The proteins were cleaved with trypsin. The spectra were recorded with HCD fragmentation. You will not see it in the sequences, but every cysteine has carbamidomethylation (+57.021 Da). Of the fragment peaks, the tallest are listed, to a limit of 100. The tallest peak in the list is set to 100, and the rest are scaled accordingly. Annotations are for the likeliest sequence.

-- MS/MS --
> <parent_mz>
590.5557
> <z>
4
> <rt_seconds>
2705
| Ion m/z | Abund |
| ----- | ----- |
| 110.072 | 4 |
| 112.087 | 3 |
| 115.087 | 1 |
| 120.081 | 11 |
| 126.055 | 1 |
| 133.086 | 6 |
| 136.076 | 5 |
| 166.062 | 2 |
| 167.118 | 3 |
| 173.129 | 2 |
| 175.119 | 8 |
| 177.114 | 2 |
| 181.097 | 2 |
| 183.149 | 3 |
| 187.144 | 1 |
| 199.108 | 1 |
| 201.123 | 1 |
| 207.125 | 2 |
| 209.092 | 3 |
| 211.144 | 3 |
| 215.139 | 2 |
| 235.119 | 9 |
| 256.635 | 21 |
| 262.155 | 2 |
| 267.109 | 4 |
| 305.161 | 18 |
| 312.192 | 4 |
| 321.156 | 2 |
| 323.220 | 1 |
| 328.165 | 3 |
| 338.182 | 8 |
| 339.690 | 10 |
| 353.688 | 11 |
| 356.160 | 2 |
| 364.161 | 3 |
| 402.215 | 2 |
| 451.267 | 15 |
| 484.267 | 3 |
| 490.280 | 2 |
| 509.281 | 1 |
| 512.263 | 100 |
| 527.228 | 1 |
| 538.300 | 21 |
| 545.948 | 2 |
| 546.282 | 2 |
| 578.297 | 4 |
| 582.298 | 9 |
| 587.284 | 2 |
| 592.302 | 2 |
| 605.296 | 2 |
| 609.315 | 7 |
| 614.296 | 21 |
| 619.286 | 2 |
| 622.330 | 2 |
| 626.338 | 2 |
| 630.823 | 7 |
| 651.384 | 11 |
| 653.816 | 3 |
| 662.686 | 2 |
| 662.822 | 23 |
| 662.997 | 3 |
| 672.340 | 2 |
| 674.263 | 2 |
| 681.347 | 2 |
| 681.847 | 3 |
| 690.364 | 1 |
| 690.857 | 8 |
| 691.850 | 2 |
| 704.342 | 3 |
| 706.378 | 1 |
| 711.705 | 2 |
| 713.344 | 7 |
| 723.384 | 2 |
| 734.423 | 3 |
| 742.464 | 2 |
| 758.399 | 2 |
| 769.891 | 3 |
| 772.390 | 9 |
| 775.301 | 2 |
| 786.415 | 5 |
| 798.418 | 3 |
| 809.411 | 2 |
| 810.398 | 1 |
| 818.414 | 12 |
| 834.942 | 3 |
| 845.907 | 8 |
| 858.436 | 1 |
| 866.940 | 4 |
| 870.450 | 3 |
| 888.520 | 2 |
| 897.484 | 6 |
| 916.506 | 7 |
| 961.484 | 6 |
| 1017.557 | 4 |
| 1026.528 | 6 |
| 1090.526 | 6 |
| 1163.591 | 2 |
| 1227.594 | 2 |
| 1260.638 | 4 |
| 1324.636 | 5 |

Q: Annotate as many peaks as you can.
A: y1 +R at 175.119 | y2 +Y at 338.182 | y3 +L at 451.267 | y4 +S at 538.300 | y5 +L at 651.384 | y6 +M(+15.99) at 798.418 | y7 +Y at 961.484 | y8 +E at 1090.526 | y9 +H at 1227.594 | y9 2+ at 614.296 | y10 +P at 1324.636 | y10 2+ at 662.822 | y11 2+ +T at 713.344 | y12 2+ +I at 769.891 | y13 2+ +P at 818.414 | y13 3+ at 545.948 | y14 2+ +P at 866.940 | y14 3+ at 578.297 | y16 3+ +RP at 662.686 | y17 3+ +F at 711.705 | y2-NH3 at 321.156 | y6-CH4SO at 734.423 | y7-CH4SO at 897.484 | y8-CH4SO at 1026.528 | y9-CH4SO at 1163.591 | y9-CH4SO 2+ at 582.298 | y9-H2O 2+ at 605.296 | y10-CH4SO at 1260.638 | y10-CH4SO 2+ at 630.823 | y10-H2O 2+ at 653.816 | y11-CH4SO 2+ at 681.347 | y11-H2O 2+ at 704.342 | y13-CH4SO 2+ at 786.415 | y13-H2O 2+ at 809.411 | y14-CH4SO 2+ at 834.942 | y14-NH3 2+ at 858.436 | b2-H2O at 209.092 | b3-H2O at 356.160 | b4-H2O at 512.263 | b4-H2O 2+ at 256.635 | b5-H2O at 609.315 | b5-H2O 2+ at 305.161 | b6-H2O 2+ at 353.688 | b7-H2O 2+ at 402.215 | b8-H2O at 916.506 | b9-H2O at 1017.557 | b9-H2O 2+ at 509.281 | b11-H2O 2+ at 626.338 | b12-H2O 2+ at 690.857 | b13-H2O 2+ at 772.390 | b14-H2O 2+ at 845.907 | a2 at 199.108 | internal LS-CO at 173.129 | internal PI-CO at 183.149 | internal IT-CO at 187.144 | internal LS at 201.123 | internal PH-CO at 207.125 | internal PI at 211.144 | internal IT at 215.139 | internal PH at 235.119 | internal HE at 267.109 | internal PIT at 312.192 | internal PHE at 364.161 | internal PHEY at 527.228 | internal PHEYM(+15.99) at 674.263 | H immonium at 110.072 | R-NH3 immonium at 112.087 | F immonium at 120.081 | Y immonium at 136.076 | y13 3+ iso1 at 546.282 | y11-CH4SO 2+ iso1 at 681.847

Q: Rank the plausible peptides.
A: EPFRPPPITPHEYM(+15.99)LSLYR [99%]